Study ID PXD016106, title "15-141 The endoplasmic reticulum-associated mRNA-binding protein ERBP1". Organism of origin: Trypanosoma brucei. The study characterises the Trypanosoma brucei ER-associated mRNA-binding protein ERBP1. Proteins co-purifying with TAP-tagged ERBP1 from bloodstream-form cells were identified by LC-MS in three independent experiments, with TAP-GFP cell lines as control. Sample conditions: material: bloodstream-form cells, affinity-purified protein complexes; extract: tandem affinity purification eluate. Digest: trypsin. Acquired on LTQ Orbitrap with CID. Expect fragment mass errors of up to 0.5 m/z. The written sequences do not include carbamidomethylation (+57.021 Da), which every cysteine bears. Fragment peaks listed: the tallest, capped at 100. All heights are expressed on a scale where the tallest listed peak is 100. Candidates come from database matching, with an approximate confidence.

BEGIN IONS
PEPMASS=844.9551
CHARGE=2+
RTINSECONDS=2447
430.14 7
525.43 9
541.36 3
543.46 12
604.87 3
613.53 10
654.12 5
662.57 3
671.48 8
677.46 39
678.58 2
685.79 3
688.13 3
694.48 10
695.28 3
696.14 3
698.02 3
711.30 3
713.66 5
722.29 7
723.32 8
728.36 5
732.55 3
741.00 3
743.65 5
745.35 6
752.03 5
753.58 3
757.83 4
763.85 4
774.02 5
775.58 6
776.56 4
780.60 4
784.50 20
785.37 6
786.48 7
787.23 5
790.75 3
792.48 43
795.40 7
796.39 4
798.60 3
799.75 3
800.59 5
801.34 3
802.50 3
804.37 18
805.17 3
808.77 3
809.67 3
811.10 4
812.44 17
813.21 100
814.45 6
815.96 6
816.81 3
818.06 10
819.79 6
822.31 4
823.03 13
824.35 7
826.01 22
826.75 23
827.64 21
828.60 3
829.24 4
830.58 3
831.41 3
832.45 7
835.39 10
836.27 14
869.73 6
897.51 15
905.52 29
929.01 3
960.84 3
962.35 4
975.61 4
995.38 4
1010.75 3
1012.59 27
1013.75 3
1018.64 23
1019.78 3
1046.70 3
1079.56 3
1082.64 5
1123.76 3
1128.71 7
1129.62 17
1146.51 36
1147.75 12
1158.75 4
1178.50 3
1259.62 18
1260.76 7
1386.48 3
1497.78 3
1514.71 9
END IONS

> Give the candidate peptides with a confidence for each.
VSDKIQLLDNM[+15.9949]LQR (confidence 99%)

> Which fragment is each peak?
677.46 y5 | 792.48 y6 +D | 905.52 y7 +L | 1018.64 y8 +L | 1146.51 y9 +Q | 1259.62 y10 +I | 694.48 y11^2+ +K | 430.14 b4 | 543.46 b5 +I | 671.48 b6 +Q | 784.50 b7 +L | 897.51 b8 +L | 1012.59 b9 +D | 1514.71 b13 | 1128.71 y9-H2O | 1129.62 y9-NH3 | 525.43 b5-H2O | 1497.78 b13-NH3 | 836.27 parent-H2O^2+ | 678.58 y5 M+1 | 785.37 b7 M+1 | 1013.75 b9 M+1 | 1019.78 y8 M+1 | 1260.76 y10 M+1